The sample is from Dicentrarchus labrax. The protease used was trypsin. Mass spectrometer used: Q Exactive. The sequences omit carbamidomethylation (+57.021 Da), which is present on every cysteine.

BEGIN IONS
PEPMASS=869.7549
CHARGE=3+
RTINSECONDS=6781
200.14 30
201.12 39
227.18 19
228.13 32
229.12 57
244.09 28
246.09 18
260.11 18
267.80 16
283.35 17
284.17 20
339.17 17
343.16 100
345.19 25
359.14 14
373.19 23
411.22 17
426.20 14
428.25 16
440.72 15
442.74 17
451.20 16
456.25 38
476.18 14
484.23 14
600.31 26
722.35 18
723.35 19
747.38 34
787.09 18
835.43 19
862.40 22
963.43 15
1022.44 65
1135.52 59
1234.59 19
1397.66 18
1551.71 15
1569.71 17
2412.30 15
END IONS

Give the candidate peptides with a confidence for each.
VENILLNDQGNYVLCDFGSATHK
Confidence: near certain

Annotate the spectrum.
200.14	int NI-CO
201.12	a2
227.18	int IL
228.13	int NI
229.12	b2
244.09	int EN
284.17	y2
343.16	b3
373.19	int VLC
428.25	a4
456.25	b4
600.31	y6
747.38	y7
862.40	y8
963.43	y17^2+
1022.44	y9
1135.52	y10
1234.59	y11
1397.66	y12